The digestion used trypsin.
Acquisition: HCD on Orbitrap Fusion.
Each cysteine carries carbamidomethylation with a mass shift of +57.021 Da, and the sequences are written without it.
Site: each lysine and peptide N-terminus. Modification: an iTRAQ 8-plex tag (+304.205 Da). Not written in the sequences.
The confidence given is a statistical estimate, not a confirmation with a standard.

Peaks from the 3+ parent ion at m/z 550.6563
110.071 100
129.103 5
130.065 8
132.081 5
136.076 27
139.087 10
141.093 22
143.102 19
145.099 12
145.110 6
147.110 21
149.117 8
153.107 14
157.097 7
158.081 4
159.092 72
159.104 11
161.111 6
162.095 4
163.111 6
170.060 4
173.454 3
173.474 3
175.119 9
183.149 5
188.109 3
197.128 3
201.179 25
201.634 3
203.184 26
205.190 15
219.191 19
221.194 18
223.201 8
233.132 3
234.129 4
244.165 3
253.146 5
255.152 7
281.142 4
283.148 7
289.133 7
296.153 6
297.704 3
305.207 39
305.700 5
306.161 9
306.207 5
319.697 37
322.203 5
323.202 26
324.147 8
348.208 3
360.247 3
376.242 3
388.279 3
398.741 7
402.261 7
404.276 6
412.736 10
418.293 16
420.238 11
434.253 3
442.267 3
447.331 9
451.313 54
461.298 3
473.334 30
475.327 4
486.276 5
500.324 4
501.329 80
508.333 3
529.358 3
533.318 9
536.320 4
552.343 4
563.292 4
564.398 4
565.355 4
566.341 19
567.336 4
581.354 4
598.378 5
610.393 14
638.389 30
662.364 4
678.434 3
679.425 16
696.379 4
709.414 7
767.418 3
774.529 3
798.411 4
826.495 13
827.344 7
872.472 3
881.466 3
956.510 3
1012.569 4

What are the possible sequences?
PVHWFLDK [99%]

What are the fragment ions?
110.071  immonium H
159.092  immonium W
319.697  b3^2
402.261  b1
412.736  b4^2
451.313  y1
473.334  a2
486.276  b5^2
501.329  b2
566.341  y2
610.393  a3
638.389  b3
679.425  y3
826.495  y4
1012.569  y5

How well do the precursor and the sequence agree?
-4.8 ppm, based on a calculated m/z of 550.6590.